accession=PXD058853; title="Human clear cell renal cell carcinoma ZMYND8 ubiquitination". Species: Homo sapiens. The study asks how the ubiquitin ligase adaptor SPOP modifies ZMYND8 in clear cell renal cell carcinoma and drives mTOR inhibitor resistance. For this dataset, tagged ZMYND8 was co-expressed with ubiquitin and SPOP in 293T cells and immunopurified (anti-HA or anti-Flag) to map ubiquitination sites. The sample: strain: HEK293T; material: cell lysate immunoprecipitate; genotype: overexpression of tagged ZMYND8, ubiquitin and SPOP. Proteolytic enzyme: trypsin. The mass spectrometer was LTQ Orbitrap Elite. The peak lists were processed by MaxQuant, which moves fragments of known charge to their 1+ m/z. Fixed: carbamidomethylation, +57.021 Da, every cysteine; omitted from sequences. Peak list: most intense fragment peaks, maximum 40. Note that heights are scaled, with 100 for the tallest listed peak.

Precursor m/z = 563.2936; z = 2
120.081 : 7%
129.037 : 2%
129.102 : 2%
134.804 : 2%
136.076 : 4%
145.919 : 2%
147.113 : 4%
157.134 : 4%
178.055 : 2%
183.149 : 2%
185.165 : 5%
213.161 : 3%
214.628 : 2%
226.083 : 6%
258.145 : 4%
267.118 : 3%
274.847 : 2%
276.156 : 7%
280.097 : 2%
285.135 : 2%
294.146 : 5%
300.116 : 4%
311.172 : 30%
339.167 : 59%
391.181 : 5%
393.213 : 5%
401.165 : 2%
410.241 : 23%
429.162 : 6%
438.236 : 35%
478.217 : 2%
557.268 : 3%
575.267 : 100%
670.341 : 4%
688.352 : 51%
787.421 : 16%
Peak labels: y5 (575.267) | b3 (339.167) | y6 (688.352) | b4 (438.236) | a3 (311.172) | a4 (410.241) | y7 (787.421) | y2 (276.156) | int PSDE (429.162) | b2 (226.083) | y3 (391.181) | int IV-CO (185.165) | y6-H2O (670.341) | y1 (147.113) | y2-H2O (258.145) | int IV (213.161) | y4 (478.217) | y1-H2O (129.102)
ID: (pyro)-QNIVLPSDEK
Certainty: firm, 99%
PTMs: cyclisation to pyroglutamate on the N-terminus
Molecular formula: C49H80N12O18
Calculated monoisotopic mass: 1124.5714 Da
Mass error: +1.1 ppm
Bond coverage: 8 of 9
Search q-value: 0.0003
Protein match: OTU domain-containing protein 4 (OTUD4, Q01804)
Precursor neutral mass: 1124.573 Da